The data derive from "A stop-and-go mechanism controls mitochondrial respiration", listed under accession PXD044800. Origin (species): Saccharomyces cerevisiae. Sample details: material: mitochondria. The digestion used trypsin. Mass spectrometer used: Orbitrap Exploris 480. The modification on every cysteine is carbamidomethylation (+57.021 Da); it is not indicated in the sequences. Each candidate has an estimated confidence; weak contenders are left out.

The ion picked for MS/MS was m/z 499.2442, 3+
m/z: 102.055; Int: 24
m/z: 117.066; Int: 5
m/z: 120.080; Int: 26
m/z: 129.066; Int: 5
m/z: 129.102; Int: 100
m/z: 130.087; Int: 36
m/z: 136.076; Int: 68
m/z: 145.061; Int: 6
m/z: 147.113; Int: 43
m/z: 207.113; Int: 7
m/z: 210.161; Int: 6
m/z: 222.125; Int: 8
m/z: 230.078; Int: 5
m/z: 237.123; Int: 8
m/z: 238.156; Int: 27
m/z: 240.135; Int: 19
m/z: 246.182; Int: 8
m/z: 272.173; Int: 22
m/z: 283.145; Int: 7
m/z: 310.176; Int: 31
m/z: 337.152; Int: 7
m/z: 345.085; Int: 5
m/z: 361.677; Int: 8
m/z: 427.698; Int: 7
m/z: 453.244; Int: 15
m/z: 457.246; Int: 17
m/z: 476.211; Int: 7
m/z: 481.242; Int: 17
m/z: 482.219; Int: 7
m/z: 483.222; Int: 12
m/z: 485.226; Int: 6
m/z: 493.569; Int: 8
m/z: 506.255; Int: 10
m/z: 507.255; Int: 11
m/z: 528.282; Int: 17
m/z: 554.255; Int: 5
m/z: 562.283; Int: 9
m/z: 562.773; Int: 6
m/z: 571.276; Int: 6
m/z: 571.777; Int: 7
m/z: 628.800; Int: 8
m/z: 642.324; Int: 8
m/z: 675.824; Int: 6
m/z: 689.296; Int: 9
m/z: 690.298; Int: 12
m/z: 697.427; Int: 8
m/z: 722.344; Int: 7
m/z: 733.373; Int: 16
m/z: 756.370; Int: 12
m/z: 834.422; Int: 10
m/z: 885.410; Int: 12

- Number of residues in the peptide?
  It has 12 residues.

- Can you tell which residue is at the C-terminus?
  K = lysine.

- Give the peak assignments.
  147.113 (y1), 310.176 (y2), 457.246 (y3), 528.282 (y4), 642.324 (y5), 756.370 (y6), 885.410 (y7), 507.255 (y8 2+), 571.777 (y9 2+), 628.800 (y10 2+), 240.135 (b2), 483.222 (b4), 129.102 (y1-H2O), 130.087 (y1-NH3), 562.773 (y9-H2O 2+), 222.125 (b2-H2O), 337.152 (b3-NH3), 722.344 (b6-H2O), 361.677 (b6-H2O 2+), 476.211 (b8-NH3 2+), 493.569 (parent-NH3 3+), 102.055 (imm. E), 120.080 (imm. F), 136.076 (imm. Y)

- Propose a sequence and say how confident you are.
  * [Gln->pyro-Glu]-QKNEKENNAFYK (confidence 0.99)

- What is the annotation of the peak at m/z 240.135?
  The signal at m/z 240.135 corresponds to b2, namely the first 2 residues (QK), charge 1+.

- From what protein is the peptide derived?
  Cytochrome B translational activator CBS2 (CBS2, P14905), residues 202 to 213.